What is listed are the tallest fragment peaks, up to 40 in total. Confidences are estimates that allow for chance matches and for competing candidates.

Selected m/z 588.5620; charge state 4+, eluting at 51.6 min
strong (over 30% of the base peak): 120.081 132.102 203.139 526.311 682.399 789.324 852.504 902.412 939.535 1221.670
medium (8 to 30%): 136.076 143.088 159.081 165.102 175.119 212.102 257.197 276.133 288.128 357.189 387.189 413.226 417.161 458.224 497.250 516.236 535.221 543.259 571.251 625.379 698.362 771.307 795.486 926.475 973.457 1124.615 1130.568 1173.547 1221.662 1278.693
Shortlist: {"FQATHILDFGPGGASGLGVLTHR": "very high, 99%"}
Modified residues: none | Calculated mass: 2350.2182 Da | Explained intensity: 52% | Backbone bonds with an ion: 14 of 22 | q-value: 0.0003 | Measured neutral mass: 2350.219 Da | Order not shown by the fragments: F1-Q2, A3-I6, L7-D8, G12-A14, T21-H22
Peak assignments:
175.119	y1
413.226	y3
526.311	y4
625.379	y5
682.399	y6
795.486	y7
852.504	y8
939.535	y9
1124.615	y12
1221.670	y13
1278.693	y14
276.133	b2
698.362	b6
926.475	b8
1130.568	b10
212.102	internal GPG
120.081	imm(F)

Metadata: Protease: trypsin.